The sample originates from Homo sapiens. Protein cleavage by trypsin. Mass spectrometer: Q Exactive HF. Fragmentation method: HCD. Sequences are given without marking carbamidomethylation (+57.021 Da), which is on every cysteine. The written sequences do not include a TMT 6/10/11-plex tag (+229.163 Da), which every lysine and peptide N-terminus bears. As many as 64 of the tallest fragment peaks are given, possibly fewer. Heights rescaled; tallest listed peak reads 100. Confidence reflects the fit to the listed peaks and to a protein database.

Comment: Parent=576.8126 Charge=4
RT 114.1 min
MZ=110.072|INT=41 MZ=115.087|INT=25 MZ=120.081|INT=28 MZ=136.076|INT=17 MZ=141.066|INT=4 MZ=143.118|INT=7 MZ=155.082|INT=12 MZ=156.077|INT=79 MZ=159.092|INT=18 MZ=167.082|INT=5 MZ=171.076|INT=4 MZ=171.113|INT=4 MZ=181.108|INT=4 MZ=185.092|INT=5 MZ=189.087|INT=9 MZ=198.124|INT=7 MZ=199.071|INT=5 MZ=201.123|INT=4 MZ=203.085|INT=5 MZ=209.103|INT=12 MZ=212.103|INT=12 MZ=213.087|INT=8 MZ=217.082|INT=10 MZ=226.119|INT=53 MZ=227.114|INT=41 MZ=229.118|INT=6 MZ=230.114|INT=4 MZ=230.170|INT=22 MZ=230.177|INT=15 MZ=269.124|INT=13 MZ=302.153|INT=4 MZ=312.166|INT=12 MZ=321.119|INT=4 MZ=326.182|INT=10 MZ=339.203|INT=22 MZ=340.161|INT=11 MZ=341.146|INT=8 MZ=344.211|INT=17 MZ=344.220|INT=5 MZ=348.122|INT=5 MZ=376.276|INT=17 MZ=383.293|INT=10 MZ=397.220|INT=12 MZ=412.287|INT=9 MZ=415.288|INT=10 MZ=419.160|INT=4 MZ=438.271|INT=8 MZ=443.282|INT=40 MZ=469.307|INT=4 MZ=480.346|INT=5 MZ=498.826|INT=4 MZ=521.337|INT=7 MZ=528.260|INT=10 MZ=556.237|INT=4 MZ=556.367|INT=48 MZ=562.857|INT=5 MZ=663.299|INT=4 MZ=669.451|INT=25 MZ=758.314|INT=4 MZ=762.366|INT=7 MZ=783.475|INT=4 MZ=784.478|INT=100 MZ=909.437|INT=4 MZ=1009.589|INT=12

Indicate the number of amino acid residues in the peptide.
21 residues.

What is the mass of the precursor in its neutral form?
Taking the proton mass 1.00728 off the m/z and then multiplying by 4 gives 2303.221 Da.

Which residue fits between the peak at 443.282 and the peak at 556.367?
Here the gap is 113.085, a match for leucine or isoleucine (L/I) with its residue mass of 113.084.

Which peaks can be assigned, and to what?
156.077 -> y1 +H, 227.114 -> y2 +A, 326.182 -> y3 +V, 397.220 -> y4 +A, 528.260 -> y5 +M, 344.211 -> b1 +N, 443.282 -> b2 +V, 556.367 -> b3 +L, 669.451 -> b4 +L, 784.478 -> b5 +D, 1009.589 -> b7 +PQ, 209.103 -> y2-18, 415.288 -> a2, 143.118 -> internal-AV-28, 155.082 -> internal-PG, 171.113 -> internal-AV, 185.092 -> internal-DP-28, 189.087 -> internal-SE-28, 198.124 -> internal-PQ-28, 199.071 -> internal-SE-18, 201.123 -> internal-LD-28, 203.085 -> internal-MA, 212.103 -> internal-PGG, 213.087 -> internal-DP, 217.082 -> internal-SE, 226.119 -> internal-PQ, 229.118 -> internal-LD, 269.124 -> internal-PGGG, 302.153 -> internal-MAV, 339.203 -> internal-PQL, 340.161 -> internal-PGGGA, 341.146 -> internal-DPQ, 348.122 -> internal-SEM, 419.160 -> internal-ASEM, 438.271 -> internal-PQLV, 110.072 -> Imm-H, 230.170 -> cleaved tag

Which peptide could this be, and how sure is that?
NVLLDPQLVPGGGASEMAVAH
Chance of being right: 99%

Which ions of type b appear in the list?
b1, b2, b3, b4, b5 and b7.

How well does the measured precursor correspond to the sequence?
theoretical_mz=576.8109; error=+2.9 ppm.

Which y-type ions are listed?
y1, y2, y3, y4 and y5.